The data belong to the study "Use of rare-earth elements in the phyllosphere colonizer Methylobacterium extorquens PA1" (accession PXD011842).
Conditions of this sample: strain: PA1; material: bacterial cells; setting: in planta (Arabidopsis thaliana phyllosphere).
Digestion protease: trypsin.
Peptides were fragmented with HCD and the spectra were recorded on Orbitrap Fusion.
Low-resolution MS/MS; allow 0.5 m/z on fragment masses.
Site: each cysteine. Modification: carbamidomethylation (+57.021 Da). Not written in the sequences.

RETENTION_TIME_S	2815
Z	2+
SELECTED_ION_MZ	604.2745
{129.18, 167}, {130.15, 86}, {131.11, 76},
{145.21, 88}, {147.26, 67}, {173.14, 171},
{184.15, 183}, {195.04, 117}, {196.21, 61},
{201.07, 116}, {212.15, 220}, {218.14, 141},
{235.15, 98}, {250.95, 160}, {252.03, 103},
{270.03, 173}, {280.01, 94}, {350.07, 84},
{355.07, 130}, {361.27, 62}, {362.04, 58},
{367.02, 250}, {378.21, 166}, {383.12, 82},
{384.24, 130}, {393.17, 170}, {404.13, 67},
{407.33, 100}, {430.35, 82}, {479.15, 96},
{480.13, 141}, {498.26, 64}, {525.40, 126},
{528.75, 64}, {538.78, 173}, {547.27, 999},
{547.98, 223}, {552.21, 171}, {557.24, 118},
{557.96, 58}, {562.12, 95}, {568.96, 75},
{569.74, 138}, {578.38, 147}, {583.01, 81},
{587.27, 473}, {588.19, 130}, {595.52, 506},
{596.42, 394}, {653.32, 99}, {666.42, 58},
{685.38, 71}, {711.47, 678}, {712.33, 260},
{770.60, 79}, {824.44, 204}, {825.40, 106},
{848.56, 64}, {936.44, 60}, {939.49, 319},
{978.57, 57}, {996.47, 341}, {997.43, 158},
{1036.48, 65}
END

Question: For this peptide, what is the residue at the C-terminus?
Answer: Lysine [K].

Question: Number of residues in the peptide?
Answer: Number of residues: 11.

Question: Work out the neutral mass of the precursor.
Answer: (m/z − 1.00728) × 2 = 1206.534 Da.

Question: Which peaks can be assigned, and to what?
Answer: y1 at 147.26; y2 at 218.14; y3 at 378.21; y4 at 525.40; y6 at 711.47; y7 at 824.44; y8 at 939.49; y9 at 996.47; y10++ at 547.27; b2 at 212.15; b4 at 384.24; y1-H2O at 129.18; y3-NH3 at 361.27; y9-H2O at 978.57; b2-NH3 at 195.04; b7-NH3 at 666.42; a2 at 184.15; precursor-H2O++ at 595.52; y6 M+1 at 712.33; y7 M+1 at 825.40; y9 M+1 at 997.43

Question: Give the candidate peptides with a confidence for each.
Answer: NPGDLDAFCAK
How sure: 0.99
Runners-up: none

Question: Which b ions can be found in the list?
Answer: b2 and b4.

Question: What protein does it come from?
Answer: Type 1 glutamine amidotransferase (KEC54_04405, A0AAX3WKA5), residues 165 to 175 (other genes whose proteins hold it: 1).